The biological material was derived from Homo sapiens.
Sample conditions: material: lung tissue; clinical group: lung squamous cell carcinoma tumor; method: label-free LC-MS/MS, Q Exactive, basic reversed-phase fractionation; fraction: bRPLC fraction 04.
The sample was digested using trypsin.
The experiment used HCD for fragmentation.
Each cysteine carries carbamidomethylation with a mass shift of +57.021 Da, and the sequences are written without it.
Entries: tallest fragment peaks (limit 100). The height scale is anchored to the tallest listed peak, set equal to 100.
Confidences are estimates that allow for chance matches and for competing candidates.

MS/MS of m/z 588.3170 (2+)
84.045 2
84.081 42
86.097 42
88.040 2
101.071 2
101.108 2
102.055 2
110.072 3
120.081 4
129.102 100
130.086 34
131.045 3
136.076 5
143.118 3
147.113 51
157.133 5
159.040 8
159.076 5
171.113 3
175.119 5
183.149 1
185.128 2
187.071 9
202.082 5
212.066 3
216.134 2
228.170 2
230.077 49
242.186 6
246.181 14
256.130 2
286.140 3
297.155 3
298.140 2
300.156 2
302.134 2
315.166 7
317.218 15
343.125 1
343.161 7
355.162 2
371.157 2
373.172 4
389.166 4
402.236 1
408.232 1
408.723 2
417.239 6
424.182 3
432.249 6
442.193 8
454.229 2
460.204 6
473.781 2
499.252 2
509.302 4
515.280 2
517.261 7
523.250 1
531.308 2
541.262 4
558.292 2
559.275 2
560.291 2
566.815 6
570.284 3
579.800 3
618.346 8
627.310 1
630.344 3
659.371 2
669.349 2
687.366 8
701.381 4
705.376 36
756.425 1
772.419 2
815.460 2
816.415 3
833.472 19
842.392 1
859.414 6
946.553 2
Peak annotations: 147.113 [y1]; 246.181 [y2]; 317.218 [y3]; 432.249 [y4]; 531.308 [y5]; 618.346 [y6]; 705.376 [y7]; 833.472 [y8]; 417.239 [y8++]; 946.553 [y9]; 473.781 [y9++]; 509.302 [y10++]; 159.040 [b1]; 230.077 [b2]; 343.161 [b3]; 558.292 [b5]; 859.414 [b8]; 129.102 [y1-H2O]; 130.086 [y1-NH3]; 228.170 [y2-H2O]; 687.366 [y7-H2O]; 815.460 [y8-H2O]; 408.232 [y8-H2O++]; 408.723 [y8-NH3++]; 212.066 [b2-H2O]; 454.229 [b4-NH3]; 541.262 [b5-NH3]; 627.310 [b6-H2O]; 842.392 [b8-NH3]; 131.045 [a1]; 202.082 [a2]; 315.166 [a3]; 579.800 [parent-NH3++]; 143.118 [internal-AV-CO]; 157.133 [internal-AL-CO]; 159.076 [internal-DA-CO]; 171.113 [internal-AV]; 185.128 [internal-AL]; 187.071 [internal-DA]; 216.134 [internal-KS]; 242.186 [internal-LK]; 286.140 [internal-VDA]; 302.134 [internal-SVD]; 373.172 [internal-SVDA]; 389.166 [internal-SSVD]; 402.236 [internal-KSSV]; 84.081 [immonium K-NH3]; 86.097 [immonium L/I]; 88.040 [immonium D]; 101.108 [immonium K]
Peptide matches:
- [+43.0058]-DALKSSVDAVK (99%)
Molecular formula: C49H86N14O19; Calculated mass: 1174.6194 Da; Mass error: +0.1 ppm; Matched intensity: 85%; Bond coverage: 10 of 10; Protein: Collagen alpha-1(VI) chain (COL6A1, P12109); Protein positions: 111-121; Observed mass: 1174.619 Da